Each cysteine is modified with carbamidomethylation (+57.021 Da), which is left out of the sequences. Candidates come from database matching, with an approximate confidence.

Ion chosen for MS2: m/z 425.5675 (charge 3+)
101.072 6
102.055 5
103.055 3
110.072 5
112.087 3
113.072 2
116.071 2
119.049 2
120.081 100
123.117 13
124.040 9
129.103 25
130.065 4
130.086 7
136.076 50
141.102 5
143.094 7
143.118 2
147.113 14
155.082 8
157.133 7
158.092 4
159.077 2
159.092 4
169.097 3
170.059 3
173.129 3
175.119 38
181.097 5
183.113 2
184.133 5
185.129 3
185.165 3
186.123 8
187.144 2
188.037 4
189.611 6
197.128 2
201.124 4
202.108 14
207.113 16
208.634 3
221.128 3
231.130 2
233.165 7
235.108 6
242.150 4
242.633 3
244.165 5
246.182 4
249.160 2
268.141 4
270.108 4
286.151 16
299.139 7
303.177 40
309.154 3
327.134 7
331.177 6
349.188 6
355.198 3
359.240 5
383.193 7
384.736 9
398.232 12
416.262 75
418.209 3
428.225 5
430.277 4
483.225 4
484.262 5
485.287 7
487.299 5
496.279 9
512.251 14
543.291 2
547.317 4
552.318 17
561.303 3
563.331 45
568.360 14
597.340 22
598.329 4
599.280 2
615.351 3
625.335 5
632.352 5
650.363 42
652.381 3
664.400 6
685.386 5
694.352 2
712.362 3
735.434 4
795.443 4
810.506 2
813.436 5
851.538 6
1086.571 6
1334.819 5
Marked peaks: y1 (175.119), y2 (303.177), y3 (416.262), y3^2 (208.634), y4 (563.331), y5 (650.363), b2 (186.123), b3 (349.188), b4 (512.251), b5 (625.335), b6 (712.362), y1-NH3 (158.092), y2-NH3 (286.151), y5-H2O (632.352), b2-NH3 (169.097), b3-H2O (331.177), b6-H2O (694.352), a5 (597.340), internal LS-CO (173.129), internal LS-H2O (183.113), internal LS (201.124), internal SF-CO (207.113), internal SF (235.108), internal LQ (242.150), internal YY-CO (299.139), internal YY (327.134), imm Q (101.072), imm R-NH3 (112.087), imm F (120.081), imm Y (136.076)
Plausible peptides:
#1 GKYYLSFLQR, very strong, 99%
Precursor error: -1.0 ppm
Cleavages seen: 8 of 9
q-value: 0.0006
From protein: Uncharacterized protein (Tb11.01.5780, Q382B8)
Position in protein: 512-521

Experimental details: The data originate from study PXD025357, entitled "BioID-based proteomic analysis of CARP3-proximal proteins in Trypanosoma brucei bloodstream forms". Biological source: Trypanosoma brucei. Sample conditions: material: cells; time: bloodstream form. Protease used: trypsin. The mass spectrometer was Q Exactive. The peak lists were processed by MaxQuant, which moves fragments of known charge to their 1+ m/z.